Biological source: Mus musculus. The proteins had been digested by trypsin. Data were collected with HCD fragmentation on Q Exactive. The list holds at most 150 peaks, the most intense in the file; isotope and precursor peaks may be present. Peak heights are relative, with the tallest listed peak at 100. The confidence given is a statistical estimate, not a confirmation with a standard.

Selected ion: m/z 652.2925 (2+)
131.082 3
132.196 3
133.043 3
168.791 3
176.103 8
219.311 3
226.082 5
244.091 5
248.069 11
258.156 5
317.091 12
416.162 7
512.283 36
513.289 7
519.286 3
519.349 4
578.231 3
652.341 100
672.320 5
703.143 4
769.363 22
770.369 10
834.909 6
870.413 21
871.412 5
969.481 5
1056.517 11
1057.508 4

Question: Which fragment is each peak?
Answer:
- 512.28: y5
- 672.32: y6
- 769.36: y7
- 870.41: y8
- 969.48: y9
- 1056.52: y10
- 248.07: b2
- 317.09: b3-H2O
- 416.16: b4-H2O
- 133.04: imm. C(cam)
- 513.29: y5 M+1
- 770.37: y7 M+1
- 871.41: y8 M+1

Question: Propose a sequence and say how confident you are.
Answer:
1) SC(cam)SVTPC(cam)PPNGK, 99%

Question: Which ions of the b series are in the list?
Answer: b2.

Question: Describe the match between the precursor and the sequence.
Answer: The error is +0.6 ppm, given a calculated m/z of 652.2921.

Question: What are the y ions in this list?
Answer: y5, y6, y7, y8, y9 and y10.